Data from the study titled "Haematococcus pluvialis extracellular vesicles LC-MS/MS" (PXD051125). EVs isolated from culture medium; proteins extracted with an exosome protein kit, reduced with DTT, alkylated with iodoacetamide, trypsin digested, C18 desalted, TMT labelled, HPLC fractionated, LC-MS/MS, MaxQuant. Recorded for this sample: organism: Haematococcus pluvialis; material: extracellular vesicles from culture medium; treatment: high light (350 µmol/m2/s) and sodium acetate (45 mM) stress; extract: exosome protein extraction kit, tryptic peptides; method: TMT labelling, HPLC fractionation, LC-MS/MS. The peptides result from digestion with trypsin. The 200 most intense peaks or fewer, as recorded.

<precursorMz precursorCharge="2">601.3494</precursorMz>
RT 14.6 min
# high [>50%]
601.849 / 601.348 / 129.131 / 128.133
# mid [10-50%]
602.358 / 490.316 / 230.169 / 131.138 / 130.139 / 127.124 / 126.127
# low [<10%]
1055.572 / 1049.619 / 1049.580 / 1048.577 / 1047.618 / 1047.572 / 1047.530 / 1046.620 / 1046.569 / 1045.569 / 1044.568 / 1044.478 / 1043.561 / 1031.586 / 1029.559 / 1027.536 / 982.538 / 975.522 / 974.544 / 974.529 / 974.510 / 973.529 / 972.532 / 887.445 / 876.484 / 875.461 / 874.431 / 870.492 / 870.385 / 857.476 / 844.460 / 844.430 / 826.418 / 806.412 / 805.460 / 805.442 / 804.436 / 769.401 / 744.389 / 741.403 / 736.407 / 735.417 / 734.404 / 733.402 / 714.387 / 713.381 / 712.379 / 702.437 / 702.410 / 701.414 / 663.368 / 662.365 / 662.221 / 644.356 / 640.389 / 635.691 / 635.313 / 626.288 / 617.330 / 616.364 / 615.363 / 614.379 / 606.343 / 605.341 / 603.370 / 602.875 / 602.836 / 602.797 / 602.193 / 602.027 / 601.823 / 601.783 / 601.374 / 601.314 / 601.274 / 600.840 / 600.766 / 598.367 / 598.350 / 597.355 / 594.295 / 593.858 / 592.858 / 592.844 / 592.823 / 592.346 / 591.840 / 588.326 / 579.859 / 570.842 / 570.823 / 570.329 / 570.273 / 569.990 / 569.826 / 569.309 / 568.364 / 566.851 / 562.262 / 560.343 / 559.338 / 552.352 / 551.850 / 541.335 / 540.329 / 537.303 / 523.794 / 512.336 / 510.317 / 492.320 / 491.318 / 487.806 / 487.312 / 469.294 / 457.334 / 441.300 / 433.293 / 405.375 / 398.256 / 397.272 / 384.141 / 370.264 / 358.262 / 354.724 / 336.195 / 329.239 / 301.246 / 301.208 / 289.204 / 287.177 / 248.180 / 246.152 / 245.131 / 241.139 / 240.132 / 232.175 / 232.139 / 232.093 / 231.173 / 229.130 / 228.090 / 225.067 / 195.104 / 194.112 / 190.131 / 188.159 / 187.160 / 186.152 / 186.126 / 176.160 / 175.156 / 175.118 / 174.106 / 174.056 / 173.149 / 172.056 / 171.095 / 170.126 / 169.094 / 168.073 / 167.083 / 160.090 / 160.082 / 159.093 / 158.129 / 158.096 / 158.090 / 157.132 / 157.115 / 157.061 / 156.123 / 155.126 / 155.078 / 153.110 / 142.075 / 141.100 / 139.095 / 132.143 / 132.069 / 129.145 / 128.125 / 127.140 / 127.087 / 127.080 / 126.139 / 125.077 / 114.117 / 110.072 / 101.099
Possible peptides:
- QLRAAGLPYGR, 0.90
Modified residues: none
Calculated monoisotopic mass: 1200.6727 Da
Precursor mass error: +9.6 ppm
Intensity explained: 53%
Bond coverage: 6 of 10
From protein: E3 ubiquitin-protein ligase listerin (HaLaN_26166, A0A6A0A5K8)
Residues: 547-557
Measured neutral mass: 1200.684 Da
Residues the ladder does not order: Q1-R3, L7-Y9
Peak annotations: 175.118 y1, 232.139 y2, 605.341 y5, 662.365 y6, 733.402 y7, 804.436 y8, 398.256 b3, 469.294 b4, 540.329 b5, 597.355 b6, 158.096 y1-NH3, 588.326 y5-NH3, 370.264 a3, 512.336 a5, 592.346 precursor-H2O²⁺, 592.823 precursor-NH3²⁺, 601.348 precursor²⁺, 126.127 reporter ion, 127.124 reporter ion, 128.125 reporter ion, 128.133 reporter ion, 129.131 reporter ion, 129.145 reporter ion, 130.139 reporter ion, 131.138 reporter ion, 541.335 b5 13C, 592.844 precursor-H2O²⁺ 13C, 606.343 y5 13C, 663.368 y6 13C, 734.404 y7 13C, 805.442 y8 13C